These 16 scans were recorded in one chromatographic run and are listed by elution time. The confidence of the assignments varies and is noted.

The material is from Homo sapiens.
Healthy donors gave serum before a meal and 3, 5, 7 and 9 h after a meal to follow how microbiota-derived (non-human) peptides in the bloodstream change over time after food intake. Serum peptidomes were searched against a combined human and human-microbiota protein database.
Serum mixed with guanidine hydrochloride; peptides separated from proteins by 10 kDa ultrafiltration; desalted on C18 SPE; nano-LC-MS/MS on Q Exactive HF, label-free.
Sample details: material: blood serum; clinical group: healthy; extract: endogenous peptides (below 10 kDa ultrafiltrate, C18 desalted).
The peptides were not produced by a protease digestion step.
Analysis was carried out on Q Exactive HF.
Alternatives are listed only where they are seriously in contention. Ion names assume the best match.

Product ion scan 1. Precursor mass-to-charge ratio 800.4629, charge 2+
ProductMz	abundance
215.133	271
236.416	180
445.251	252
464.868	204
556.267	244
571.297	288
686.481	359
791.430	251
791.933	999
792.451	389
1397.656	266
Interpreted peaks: 792.451 (y(7)); 445.251 (b(4))
Possible identities:
* PYLALIHTIILM[Oxidation]VS - tentative

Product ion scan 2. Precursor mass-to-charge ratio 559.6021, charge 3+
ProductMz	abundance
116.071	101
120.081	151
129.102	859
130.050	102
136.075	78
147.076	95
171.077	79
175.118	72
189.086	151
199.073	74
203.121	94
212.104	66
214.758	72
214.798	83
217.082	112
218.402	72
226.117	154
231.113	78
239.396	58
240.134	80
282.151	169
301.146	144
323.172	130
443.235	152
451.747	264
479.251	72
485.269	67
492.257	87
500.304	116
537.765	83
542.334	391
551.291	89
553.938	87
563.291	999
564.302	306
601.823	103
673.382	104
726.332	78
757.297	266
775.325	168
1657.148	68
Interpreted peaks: 175.118 (y(1) +R); 563.291 (y(5)); 282.151 (y(5)++); 451.747 (y(8)++ +PNK); 537.765 (y(10)++ +GD); 601.823 (y(11)++ +K); 217.082 (b(2) +ES); 775.325 (b(7)); 673.382 (y(6)-H2O); 443.235 (y(8)-NH3++); 199.073 (b(2)-H2O); 757.297 (b(7)-H2O); 189.086 (a(2)); 212.104 (PN internal); 120.081 (imm F)
Possible identities:
* ESEEKGDPNKPSGFR - good
Matched intensity: 45%; Protein match: PDZ and LIM domain protein 1 (PDLIM1, O00151)

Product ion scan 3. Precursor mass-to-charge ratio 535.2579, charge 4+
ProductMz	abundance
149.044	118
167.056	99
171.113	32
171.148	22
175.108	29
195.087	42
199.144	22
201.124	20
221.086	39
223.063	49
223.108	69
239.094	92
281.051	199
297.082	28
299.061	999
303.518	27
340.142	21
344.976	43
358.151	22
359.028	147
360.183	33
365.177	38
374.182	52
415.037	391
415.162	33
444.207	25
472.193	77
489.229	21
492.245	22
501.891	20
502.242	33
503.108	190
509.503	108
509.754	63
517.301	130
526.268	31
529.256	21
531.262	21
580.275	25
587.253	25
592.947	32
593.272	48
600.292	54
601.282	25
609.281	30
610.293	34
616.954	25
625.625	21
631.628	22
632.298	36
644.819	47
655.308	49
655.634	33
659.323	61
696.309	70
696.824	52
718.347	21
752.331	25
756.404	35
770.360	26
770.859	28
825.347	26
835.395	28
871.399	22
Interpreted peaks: 175.108 (y(2) +VG); 195.087 (b(2) +HG); 358.151 (b(3) +Y); 472.193 (b(5) +GG); 600.292 (b(6) +K); 374.182 (b(7)++ +F); 631.628 (b(17)+++); 655.308 (b(18)+++ +A); 609.281 (y(11)-H2O++); 340.142 (b(3)-H2O); 365.177 (b(7)-H2O++)
Possible identities:
* HGYGGKFGVEQDRMDKSAVG - good
Matched intensity: 10%; Protein match: Src substrate cortactin (CTTN, Q14247)

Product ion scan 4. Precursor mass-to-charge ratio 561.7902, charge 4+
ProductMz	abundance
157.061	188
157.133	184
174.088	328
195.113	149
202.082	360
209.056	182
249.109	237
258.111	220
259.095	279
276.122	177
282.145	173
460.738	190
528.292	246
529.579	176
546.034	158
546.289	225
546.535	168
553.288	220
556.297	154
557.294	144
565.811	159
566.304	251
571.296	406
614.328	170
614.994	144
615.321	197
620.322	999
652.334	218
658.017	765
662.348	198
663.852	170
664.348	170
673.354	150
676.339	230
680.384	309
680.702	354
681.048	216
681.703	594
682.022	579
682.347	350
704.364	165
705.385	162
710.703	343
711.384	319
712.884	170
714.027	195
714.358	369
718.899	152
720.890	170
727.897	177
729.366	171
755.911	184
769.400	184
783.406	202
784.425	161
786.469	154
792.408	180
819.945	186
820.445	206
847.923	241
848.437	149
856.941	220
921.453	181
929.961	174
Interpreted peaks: 276.122 (y(2) +QE); 929.961 (y(16)++); 620.322 (y(16)+++); 658.017 (y(17)+++ +I); 681.703 (y(18)+++ +A); 710.703 (y(19)+++ +S); 202.082 (b(2) +NS); 792.408 (b(15)++); 571.296 (b(16)+++ +Q); 258.111 (y(2)-H2O); 259.095 (y(2)-NH3); 921.453 (y(16)-NH3++); 783.406 (b(15)-H2O++); 847.923 (b(16)-NH3++); 174.088 (a(2)); 557.294 (parent-H2O++++)
Possible identities:
* NSAIFGGARPREEVVQKEQE - good
Matched intensity: 36%; Protein match: Eukaryotic translation initiation factor 4H (EIF4H, Q15056)

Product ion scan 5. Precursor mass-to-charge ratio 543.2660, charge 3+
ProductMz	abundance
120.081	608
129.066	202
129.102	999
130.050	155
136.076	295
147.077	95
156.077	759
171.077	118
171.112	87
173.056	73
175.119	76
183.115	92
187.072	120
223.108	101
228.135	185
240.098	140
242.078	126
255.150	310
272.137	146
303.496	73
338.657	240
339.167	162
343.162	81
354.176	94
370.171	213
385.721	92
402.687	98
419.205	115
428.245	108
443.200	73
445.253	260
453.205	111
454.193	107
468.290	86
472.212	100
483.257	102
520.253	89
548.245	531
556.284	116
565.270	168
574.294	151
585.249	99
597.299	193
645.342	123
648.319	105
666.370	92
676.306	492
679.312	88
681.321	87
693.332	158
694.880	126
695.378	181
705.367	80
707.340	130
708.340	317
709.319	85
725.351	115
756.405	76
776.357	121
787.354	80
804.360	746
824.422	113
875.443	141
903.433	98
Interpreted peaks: 156.077 (y(1) +H); 370.171 (y(3) +DV); 483.257 (y(4) +L); 597.299 (y(5) +N); 725.351 (y(6) +Q); 824.422 (y(7) +V); 272.137 (b(2) +DR); 419.205 (b(3) +F); 548.245 (b(4) +E); 676.306 (b(5) +Q); 338.657 (b(5)++); 804.360 (b(6) +Q); 402.687 (b(6)++); 903.433 (b(7) +V); 707.340 (y(6)-H2O); 708.340 (y(6)-NH3); 354.176 (y(6)-H2O++); 520.253 (a(4)); 875.443 (a(7)); 228.135 (QV internal); 343.162 (NLD internal); 120.081 (imm F)
Possible identities:
* DRFEQQVQNLDVH - firm
Matched intensity: 48%; Protein match: Charged multivesicular body protein 1a (CHMP1A, Q9HD42)

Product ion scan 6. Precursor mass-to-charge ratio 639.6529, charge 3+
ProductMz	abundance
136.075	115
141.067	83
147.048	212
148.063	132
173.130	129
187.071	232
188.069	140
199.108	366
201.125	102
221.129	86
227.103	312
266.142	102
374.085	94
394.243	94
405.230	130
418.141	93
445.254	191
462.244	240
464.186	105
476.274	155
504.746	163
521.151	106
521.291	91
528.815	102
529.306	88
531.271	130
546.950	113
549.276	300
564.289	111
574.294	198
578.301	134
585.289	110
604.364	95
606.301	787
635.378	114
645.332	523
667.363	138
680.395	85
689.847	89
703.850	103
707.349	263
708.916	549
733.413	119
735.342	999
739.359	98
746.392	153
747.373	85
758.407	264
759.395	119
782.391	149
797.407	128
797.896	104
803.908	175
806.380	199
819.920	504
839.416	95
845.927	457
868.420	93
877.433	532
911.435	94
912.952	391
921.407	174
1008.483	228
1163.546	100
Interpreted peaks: 667.363 (y(5)); 782.391 (y(6) +D); 911.435 (y(7) +E); 1008.483 (y(8) +P); 504.746 (y(8)++); 797.407 (y(14)++); 845.927 (y(15)++ +P); 564.289 (y(15)+++); 227.103 (b(2) +PE); 747.373 (b(14)-NH3++); 199.108 (a(2))
Possible identities:
* PEPPAKTSTPEDFIRMT - good
Matched intensity: 17%; Protein match: Talin-1 (TLN1, Q9Y490)

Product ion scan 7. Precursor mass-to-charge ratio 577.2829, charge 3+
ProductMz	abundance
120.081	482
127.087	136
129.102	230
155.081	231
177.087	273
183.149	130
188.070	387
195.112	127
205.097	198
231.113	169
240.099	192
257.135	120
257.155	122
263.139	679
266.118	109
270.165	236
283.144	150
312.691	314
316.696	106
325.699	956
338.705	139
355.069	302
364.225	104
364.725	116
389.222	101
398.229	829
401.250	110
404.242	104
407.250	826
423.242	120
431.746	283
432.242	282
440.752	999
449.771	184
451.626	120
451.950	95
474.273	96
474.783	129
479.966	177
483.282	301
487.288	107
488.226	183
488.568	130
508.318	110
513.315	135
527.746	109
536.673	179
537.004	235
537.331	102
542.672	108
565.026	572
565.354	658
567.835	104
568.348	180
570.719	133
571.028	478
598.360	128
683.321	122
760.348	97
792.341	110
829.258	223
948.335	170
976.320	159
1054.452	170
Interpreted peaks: 263.139 (y(2) +PF); 527.746 (y(9)++); 683.321 (y(12)++ +PDV); 760.348 (y(14)++ +GP); 183.149 (a(2)); 120.081 (imm F)
Possible identities:
* LPGPPDVPDHAAYHPF - good
Matched intensity: 10%; Protein match: Inter-alpha-trypsin inhibitor heavy chain H4 (ITIH4, Q14624)

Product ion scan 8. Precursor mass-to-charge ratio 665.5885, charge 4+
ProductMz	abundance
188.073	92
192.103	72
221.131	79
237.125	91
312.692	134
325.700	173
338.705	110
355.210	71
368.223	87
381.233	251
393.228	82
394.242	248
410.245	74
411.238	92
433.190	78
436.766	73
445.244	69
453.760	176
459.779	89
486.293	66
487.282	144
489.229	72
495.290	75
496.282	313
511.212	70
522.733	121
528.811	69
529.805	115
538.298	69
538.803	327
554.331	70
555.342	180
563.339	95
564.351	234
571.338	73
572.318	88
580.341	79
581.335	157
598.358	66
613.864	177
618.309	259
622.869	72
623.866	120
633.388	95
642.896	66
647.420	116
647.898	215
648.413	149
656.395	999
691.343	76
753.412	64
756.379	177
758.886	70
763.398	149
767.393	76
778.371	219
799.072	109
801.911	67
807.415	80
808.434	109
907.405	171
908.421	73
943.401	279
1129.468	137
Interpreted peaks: 691.343 (y(7)); 778.371 (y(8) +S); 907.405 (y(9) +E); 522.733 (y(10)++ +H); 618.309 (y(17)+++); 756.379 (y(21)+++); 799.072 (y(22)+++ +K); 807.415 (b(7)); 538.803 (b(9)++ +LR); 758.886 (b(13)++); 808.434 (b(14)++ +V); 529.805 (b(9)-H2O++); 237.125 (a(2)); 496.282 (LRPE internal)
Possible identities:
* YTKSVIDLRPEDVVHESGSLGDRS - good
Matched intensity: 26%; Protein match: Synaptotagmin-like protein 4 (SYTL4, Q96C24)

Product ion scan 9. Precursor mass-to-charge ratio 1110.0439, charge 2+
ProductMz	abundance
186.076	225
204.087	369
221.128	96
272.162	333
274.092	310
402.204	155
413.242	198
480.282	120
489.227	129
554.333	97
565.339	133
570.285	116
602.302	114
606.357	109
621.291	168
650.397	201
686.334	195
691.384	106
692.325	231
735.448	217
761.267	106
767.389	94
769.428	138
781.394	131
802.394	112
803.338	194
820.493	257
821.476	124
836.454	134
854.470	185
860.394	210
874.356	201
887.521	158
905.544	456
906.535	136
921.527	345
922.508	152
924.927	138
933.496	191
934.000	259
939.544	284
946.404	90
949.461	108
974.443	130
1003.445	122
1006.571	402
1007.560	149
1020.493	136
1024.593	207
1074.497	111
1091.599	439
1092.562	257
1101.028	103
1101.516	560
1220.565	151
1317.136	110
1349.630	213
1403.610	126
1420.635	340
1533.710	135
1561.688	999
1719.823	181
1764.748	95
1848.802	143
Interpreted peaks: 621.291 (y(6)); 692.325 (y(7) +A); 949.461 (y(9) +EK); 1020.493 (y(10) +A); 1220.565 (y(12) +EA); 1349.630 (y(13) +E); 1420.635 (y(14) +A); 767.389 (y(15)++ +I); 1719.823 (y(17) +GE); 860.394 (y(17)++); 924.927 (y(18)++ +E); 974.443 (y(19)++ +V); 272.162 (b(3) +SAL); 686.334 (b(7)); 1074.497 (y(11)-NH3); 1403.610 (y(14)-NH3); 781.394 (b(8)-H2O); 1101.028 (parent-H2O++); 1101.516 (parent-NH3++); 402.204 (TSRG internal)
Possible identities:
* SALVEGEIAEEAAEKATSRGSN - good
Matched intensity: 29%; Protein match: Caveolae-associated protein 2 (CAVIN2, O95810)

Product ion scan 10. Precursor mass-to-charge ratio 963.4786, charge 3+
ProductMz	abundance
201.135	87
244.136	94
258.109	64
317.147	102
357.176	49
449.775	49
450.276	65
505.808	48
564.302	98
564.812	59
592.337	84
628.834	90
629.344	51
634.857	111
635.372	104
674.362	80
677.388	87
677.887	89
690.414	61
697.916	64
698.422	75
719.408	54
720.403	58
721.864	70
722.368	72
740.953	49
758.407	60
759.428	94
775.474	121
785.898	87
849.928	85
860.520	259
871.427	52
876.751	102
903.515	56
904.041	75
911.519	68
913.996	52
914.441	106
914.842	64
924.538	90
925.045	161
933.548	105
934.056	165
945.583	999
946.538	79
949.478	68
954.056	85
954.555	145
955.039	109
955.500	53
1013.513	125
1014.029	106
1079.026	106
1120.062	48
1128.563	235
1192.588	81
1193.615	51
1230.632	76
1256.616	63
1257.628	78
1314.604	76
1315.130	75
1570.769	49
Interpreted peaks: 564.302 (b(10)++); 628.834 (b(11)++ +E); 721.864 (b(12)++ +W); 1570.769 (b(13) +Q); 785.898 (b(13)++); 849.928 (b(14)++ +Q); 949.478 (b(16)++ +KA); 1013.513 (b(17)++ +Q); 1079.026 (b(18)++ +M); 1128.563 (b(19)++ +V); 1192.588 (b(20)++ +Q); 1314.604 (b(22)++ +ED); 1120.062 (b(19)-NH3++); 722.368 (b(12)++ isotope)
Possible identities:
* ARQKKESEAVEWQQKAQMVQEDLE - good
Matched intensity: 20%; Protein match: Moesin (MSN, P26038)

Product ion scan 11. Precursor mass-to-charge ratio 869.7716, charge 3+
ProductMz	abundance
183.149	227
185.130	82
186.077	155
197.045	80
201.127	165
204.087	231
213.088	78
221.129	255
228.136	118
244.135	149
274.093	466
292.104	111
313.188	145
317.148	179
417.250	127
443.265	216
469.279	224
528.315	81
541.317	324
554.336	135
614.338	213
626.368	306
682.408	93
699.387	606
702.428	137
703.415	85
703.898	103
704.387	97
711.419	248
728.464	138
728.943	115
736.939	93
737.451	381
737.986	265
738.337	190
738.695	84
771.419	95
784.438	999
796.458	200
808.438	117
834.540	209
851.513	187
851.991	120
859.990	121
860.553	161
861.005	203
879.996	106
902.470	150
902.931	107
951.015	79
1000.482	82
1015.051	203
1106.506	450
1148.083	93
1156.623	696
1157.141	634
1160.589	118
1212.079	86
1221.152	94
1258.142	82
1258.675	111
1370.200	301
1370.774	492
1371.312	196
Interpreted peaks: nothing assigned
Possible identities: none found

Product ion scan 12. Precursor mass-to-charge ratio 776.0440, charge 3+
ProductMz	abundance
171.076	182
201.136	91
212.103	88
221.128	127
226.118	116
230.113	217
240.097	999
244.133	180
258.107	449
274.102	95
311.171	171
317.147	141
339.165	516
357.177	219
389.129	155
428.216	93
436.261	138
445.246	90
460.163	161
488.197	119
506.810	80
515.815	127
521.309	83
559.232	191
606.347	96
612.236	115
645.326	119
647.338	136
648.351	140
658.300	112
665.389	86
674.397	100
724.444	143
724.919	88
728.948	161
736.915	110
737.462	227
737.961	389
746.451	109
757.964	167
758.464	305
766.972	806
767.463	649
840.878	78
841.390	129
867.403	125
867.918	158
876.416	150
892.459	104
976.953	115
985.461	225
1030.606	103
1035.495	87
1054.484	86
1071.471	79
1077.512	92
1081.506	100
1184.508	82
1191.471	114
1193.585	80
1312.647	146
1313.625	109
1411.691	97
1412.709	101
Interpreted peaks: 647.338 (y(6)); 1071.471 (y(10)); 1312.647 (y(12) +KL); 1411.691 (y(13) +V); 892.459 (y(17)++); 985.461 (y(19)++ +AD); 171.076 (b(2) +[Acetyl]-AG); 258.107 (b(3) +S); 357.177 (b(4) +V); 428.216 (b(5) +A); 1054.484 (b(21)++); 976.953 (y(19)-NH3++); 240.097 (b(3)-H2O); 339.165 (b(4)-H2O); 230.113 (a(3)); 274.102 (ADS internal); 389.129 (ADSD internal)
Possible identities:
* [Acetyl]-AGSVADSDAVVKLDDGHLNNSLS - good
Matched intensity: 35%; Protein match: Galectin-related protein (LGALSL, Q3ZCW2)

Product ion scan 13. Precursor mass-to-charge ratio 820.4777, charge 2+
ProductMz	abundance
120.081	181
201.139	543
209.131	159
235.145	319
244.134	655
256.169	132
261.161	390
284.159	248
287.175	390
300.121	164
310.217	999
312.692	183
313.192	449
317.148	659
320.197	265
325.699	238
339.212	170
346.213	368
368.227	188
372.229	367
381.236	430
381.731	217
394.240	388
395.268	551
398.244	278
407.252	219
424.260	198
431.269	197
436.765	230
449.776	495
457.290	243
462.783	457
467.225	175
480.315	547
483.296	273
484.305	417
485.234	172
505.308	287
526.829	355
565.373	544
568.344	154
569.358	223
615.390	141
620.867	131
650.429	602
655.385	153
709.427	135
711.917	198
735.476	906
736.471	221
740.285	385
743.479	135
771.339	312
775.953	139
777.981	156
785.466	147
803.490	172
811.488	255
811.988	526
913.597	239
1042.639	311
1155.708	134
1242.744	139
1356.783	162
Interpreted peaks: 615.390 (y(5)); 743.479 (y(6) +K); 913.597 (y(8) +AV); 457.290 (y(8)++); 1042.639 (y(9) +E); 1155.708 (y(10) +L); 1242.744 (y(11) +S); 1356.783 (y(12) +N); 284.159 (b(3) +[Acetyl]-AGL); 485.234 (b(5) +NS); 655.385 (b(12)++); 711.917 (b(13)++ +I); 775.953 (b(14)++ +Q); 569.358 (y(10)-H2O++); 467.225 (b(5)-H2O); 256.169 (a(3)); 811.488 (parent-H2O++)
Possible identities:
* [Acetyl]-AGLNSLEAVKRKIQA - good
Matched intensity: 16%; Protein match: Tropomyosin alpha-4 chain (TPM4, P67936)

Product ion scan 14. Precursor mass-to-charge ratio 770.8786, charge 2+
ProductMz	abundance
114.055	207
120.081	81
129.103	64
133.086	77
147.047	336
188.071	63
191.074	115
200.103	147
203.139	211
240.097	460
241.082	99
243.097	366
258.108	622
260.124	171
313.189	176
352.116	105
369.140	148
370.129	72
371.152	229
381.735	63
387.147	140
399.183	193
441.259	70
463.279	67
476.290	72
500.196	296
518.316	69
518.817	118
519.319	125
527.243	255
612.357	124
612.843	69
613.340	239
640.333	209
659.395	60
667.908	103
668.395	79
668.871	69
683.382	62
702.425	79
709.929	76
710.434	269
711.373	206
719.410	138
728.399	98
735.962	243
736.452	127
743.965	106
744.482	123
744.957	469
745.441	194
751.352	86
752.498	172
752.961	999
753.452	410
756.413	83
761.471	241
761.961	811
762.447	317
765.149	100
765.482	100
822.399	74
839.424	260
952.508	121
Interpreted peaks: 203.139 (y(2) +IA); 114.055 (b(1) +[Acetyl]-A); 243.097 (b(2) +E); 371.152 (b(3) +Q); 500.196 (b(4) +E)
Possible identities:
* [Acetyl]-AEQEPTAEQLAQIA - good
Matched intensity: 11%; Protein match: Rho GDP-dissociation inhibitor 1 (ARHGDIA, P52565)

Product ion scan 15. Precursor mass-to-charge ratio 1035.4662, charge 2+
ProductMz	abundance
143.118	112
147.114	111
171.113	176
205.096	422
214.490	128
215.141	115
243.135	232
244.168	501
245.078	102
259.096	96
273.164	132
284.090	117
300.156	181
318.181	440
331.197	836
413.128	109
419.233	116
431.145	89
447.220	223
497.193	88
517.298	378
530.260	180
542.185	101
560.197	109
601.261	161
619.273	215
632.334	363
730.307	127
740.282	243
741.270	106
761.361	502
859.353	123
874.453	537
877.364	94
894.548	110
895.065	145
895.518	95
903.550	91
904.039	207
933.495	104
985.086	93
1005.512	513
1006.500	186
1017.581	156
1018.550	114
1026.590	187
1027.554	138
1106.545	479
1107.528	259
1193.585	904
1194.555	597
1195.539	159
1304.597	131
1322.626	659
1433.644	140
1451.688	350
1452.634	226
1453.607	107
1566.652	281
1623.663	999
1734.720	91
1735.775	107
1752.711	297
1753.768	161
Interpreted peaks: 147.114 (y(1) +K); 244.168 (y(2) +P); 331.197 (y(3) +S); 517.298 (y(5) +SV); 632.334 (y(6) +D); 761.361 (y(7) +E); 874.453 (y(8) +L); 1106.545 (y(10) +TM); 1193.585 (y(11) +S); 1322.626 (y(12) +E); 205.096 (b(2) +FG); 318.181 (b(3) +L); 447.220 (b(4) +E); 619.273 (b(6) +GD); 877.364 (b(8) +EE); 1304.597 (y(12)-H2O); 1433.644 (y(13)-H2O); 1734.720 (y(16)-H2O); 601.261 (b(6)-H2O); 730.307 (b(7)-H2O); 859.353 (b(8)-H2O); 419.233 (a(4)); 143.118 (GL-CO internal); 171.113 (GL internal); 215.141 (LE-CO internal); 243.135 (LE internal); 245.078 (DE internal); 300.156 (GLE internal); 431.145 (EGDE internal)
Possible identities:
* FGLEGDEESTMLEDSVSPK - firm
Matched intensity: 55%; Protein match: Talin-1 (TLN1, Q9Y490)

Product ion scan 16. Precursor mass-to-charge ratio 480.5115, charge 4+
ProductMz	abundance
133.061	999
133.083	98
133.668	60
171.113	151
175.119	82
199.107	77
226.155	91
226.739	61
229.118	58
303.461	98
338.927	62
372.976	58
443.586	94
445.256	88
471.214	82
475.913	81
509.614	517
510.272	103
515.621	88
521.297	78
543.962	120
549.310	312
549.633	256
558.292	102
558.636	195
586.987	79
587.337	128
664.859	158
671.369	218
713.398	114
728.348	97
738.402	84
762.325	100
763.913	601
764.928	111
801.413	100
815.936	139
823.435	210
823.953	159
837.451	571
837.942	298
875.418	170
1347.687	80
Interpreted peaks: 133.061 (y(1) +N); 199.107 (b(2) +TP); 558.292 (b(6)); 671.369 (b(7) +L); 521.297 (b(10)++ +KIE); 763.913 (b(14)++); 509.614 (b(14)+++); 837.451 (b(15)++ +F); 558.636 (b(15)+++); 229.118 (y(2)-NH3); 171.113 (a(2)); 226.155 (PK internal)
Possible identities:
* TPKGSSLKIEERAEFLN - good
Matched intensity: 49%; Protein match: Caldesmon (CALD1, Q05682)